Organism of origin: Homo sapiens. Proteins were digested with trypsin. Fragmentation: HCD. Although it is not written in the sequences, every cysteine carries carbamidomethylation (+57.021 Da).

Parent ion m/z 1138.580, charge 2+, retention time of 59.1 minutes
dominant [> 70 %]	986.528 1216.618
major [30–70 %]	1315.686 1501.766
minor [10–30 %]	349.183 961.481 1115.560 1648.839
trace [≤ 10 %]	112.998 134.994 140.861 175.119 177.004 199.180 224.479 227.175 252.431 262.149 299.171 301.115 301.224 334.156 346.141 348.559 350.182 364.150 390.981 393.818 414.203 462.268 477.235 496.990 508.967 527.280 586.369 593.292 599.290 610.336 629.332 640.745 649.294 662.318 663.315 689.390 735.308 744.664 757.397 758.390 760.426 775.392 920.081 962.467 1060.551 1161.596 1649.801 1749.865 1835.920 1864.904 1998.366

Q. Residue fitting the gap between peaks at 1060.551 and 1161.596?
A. Gap: 101.045 | Match: threonine (T) | Residue mass: 101.048

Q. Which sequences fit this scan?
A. {"LLGQDTFWVTEPEAGGLLSSR": "99%"}

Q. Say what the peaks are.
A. 175.119 y1, 199.180 a2, 227.175 b2, 262.149 y2, 299.171 LGQ internal, 301.115 GQD internal, 334.156 FW internal, 346.141 DTF-H2O internal, 349.183 y3, 364.150 DTF internal, 462.268 y4, 527.280 b5, 689.390 y7, 757.397 b7-H2O, 760.426 y8, 775.392 b7, 961.481 b8, 986.528 y10, 1060.551 b9, 1115.560 y11, 1161.596 b10, 1216.618 y12, 1315.686 y13, 1501.766 y14, 1648.839 y15, 1749.865 y16, 1864.904 y17